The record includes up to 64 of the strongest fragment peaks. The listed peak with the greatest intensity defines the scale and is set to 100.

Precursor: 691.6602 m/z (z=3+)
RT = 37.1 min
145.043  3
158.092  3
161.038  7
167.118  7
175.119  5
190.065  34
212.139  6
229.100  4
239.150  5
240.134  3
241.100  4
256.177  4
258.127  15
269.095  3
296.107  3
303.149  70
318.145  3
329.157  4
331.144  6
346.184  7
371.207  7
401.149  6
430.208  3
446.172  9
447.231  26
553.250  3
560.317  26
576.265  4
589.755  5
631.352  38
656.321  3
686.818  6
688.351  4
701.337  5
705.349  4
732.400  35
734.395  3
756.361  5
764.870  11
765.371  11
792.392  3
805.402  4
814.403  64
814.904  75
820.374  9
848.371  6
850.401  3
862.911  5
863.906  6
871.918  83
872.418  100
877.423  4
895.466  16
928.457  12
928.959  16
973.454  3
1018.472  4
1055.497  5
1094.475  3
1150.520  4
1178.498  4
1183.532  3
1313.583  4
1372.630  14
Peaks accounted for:
m/z 175.119: y_1+
m/z 346.184: y_3+
m/z 447.231: y_4+
m/z 560.317: y_5+
m/z 631.352: y_6+
m/z 732.400: y_7+
m/z 895.466: y_8+
m/z 1055.497: y_9+
m/z 1372.630: y_12+
m/z 686.818: y_12++
m/z 764.870: y_13++
m/z 814.403: y_14++
m/z 871.918: y_15++
m/z 928.457: y_16++
m/z 331.144: b_2+
m/z 446.172: b_3+
m/z 701.337: b_5+
m/z 1018.472: b_8+
m/z 1178.498: b_9+
m/z 589.755: b_9++
m/z 158.092: y_1-NH3+
m/z 329.157: y_3-NH3+
m/z 430.208: y_4-NH3+
m/z 756.361: y_13-NH3++
m/z 805.402: y_14-H2O++
m/z 862.911: y_15-H2O++
m/z 190.065: a_1+
m/z 303.149: a_2+
m/z 1150.520: a_9+
m/z 256.177: internal VR
m/z 318.145: internal PGY
m/z 371.207: internal DVR
m/z 765.371: y_13++ isotope
m/z 814.904: y_14++ isotope
m/z 872.418: y_15++ isotope
m/z 928.959: y_16++ isotope
Candidates:
- (cam)-C(cam)IDVRPGYC(cam)YTALTNGR | 0.75
- anything else | 0.25
Observed mass: 2071.959 Da

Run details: The origin of the sample is Sus scrofa domesticus. Sample details: material: decellularized heart extracellular matrix hydrogel. The protein sample was treated with trypsin for digestion. Measured on Q Exactive HF (HCD).